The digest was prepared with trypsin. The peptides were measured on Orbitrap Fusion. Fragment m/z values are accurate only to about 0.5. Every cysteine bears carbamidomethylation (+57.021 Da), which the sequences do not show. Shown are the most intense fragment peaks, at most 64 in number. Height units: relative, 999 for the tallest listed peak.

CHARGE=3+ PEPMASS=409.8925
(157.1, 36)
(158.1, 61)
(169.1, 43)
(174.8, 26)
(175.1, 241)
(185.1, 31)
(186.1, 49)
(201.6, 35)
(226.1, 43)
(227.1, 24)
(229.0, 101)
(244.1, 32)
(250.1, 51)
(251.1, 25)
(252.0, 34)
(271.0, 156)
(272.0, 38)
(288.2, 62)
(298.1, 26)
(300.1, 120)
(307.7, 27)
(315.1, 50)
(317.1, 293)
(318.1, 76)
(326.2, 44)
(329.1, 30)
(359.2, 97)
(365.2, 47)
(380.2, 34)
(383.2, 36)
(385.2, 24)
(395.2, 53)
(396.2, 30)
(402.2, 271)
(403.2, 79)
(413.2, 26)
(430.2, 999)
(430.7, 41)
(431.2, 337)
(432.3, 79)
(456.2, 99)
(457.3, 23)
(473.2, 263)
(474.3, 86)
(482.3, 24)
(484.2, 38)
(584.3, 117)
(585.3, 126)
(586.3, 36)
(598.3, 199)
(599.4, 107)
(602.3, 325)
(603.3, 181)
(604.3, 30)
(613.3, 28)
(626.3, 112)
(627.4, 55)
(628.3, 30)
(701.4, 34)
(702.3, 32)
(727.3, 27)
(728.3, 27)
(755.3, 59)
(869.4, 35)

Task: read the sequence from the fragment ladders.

The precursor ion at m/z 409.8925 carries charge 3+, so its neutral mass is 1226.656 Da.

For the y series, read from the C-terminus and start from water plus a proton (19.018):
y1 175.1: +156.1 = R
y2 288.2: +113.1 = L/I
y3 359.2: +71.0 = A
y4 473.2: +114.0 = N
y5 602.3: +129.1 = E
y6 701.4: +99.1 = V
Delta (MH+ - last y): 526.3 = a stretch that the mass alone does not identify

b series, N-terminal residue first, counted from a proton (1.007):
b2 317.1: +316.1 = a gap that fits C(+57.02) + R (order open)
b3 430.2: +113.1 = L/I
b5 626.3: +196.1 = a gap that fits P + V (order open)
b6 755.3: +129.0 = E
b7 869.4: +114.1 = N
The gap from the last b ion to the whole peptide (MH+, less water) is 340.3, which corresponds to a stretch that the mass alone does not identify

From b 430.2, y 701.4 and the neutral mass: 97.1 = P

Result: [gap 316.1]LPVENALR, incomplete where a mass is shown. Read L as L or I.

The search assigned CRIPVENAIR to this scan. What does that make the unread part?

316.1: C[Carbamidomethyl]R, 316.132 by calculation
Peptide mass: 1226.655 Da (calculated).

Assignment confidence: 99%
Assigned peaks: 158.1 [y1-NH3], 175.1 [y1], 288.2 [y2], 300.1 [b2-NH3], 317.1 [b2], 359.2 [y3], 402.2 [a3], 413.2 [b3-NH3], 430.2 [b3], 456.2 [y8++ or y4-NH3], 473.2 [y4], 474.3 [y4 M+1], 584.3 [y5-H2O], 585.3 [y5-NH3], 586.3 [y5-NH3 M+1], 598.3 [a5], 602.3 [y5], 626.3 [b5], 627.4 [b5 M+1], 701.4 [y6], 755.3 [b6], 869.4 [b7]